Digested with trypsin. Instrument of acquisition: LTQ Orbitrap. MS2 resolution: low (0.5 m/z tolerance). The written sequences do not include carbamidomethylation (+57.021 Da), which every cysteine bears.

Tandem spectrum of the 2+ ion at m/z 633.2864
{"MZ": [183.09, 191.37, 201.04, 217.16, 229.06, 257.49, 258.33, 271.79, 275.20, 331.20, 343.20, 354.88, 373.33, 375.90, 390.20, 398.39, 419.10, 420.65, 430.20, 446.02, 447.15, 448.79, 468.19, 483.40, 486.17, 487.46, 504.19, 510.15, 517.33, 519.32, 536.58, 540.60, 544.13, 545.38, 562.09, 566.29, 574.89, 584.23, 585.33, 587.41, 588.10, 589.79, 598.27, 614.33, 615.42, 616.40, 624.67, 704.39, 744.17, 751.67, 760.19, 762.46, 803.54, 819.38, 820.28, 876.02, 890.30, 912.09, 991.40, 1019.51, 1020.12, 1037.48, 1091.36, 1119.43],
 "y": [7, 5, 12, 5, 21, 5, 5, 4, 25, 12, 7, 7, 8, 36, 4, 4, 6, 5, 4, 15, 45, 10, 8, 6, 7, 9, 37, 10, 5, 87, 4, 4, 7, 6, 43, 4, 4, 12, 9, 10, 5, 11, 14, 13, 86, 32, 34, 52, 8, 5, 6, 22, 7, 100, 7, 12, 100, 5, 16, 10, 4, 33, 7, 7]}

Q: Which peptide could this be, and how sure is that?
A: DLFADAENDQK (firm)

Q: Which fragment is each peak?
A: 201.04 is a2, 229.06 is b2, 275.20 is y2, 375.90 is b3, 390.20 is y3, 419.10 is a4, 446.02 is y8^2, 447.15 is b4, 486.17 is y4-18, 504.19 is y4, 510.15 is y9-18^2, 519.32 is y9^2, 544.13 is b5-18, 562.09 is b5, 624.67 is parent-18^2, 704.39 is y6, 744.17 is b7-18, 762.46 is b7, 819.38 is y7, 820.28 is y7 M+1, 890.30 is y8, 991.40 is b9, 1019.51 is y9-18, 1037.48 is y9, 1091.36 is a10, 1119.43 is b10